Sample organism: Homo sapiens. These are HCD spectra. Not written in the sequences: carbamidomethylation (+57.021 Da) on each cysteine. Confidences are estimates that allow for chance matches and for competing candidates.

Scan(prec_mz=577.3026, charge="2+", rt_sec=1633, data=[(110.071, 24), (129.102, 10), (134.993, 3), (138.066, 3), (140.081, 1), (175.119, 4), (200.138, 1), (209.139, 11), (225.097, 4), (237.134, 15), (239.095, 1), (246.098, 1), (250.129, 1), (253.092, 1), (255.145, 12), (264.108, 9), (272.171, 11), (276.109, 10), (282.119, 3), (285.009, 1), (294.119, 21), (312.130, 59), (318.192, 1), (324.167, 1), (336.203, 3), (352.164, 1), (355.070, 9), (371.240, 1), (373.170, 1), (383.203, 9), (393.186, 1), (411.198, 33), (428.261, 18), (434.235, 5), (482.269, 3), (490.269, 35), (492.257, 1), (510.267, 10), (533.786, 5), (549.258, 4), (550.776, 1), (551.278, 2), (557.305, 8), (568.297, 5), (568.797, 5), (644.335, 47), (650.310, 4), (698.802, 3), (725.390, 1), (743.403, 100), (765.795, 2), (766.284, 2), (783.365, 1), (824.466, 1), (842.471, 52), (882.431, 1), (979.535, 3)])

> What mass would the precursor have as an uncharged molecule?
Applying (m/z − 1.00728) × 2 yields 1152.591 Da.

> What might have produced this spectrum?
SSHVVSEGVPR, 0.99

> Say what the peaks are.
110.071: H immonium, 175.119: y1, 209.139: int. HV-CO, 225.097: int. SH, 237.134: int. HV, 255.145: y2-NH3, 272.171: y2, 294.119: b3-H2O, 312.130: b3, 324.167: int. SHV, 336.203: int. HVV, 371.240: y3, 373.170: int. VSEG, 383.203: a4, 393.186: b4-H2O, 411.198: b4, 428.261: y4, 482.269: a5, 490.269: y9++, 492.257: b5-H2O, 510.267: b5, 533.786: y10++, 557.305: y5, 568.297: precursor-H2O++, 568.797: precursor-H2O++ iso1, 644.335: y6, 725.390: y7-H2O, 743.403: y7, 783.365: b8, 824.466: y8-H2O, 842.471: y8, 882.431: b9, 979.535: y9

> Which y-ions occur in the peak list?
y1, y2, y3, y4, y5, y6, y7, y8, y9 and y10.

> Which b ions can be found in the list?
b3, b4, b5, b8 and b9.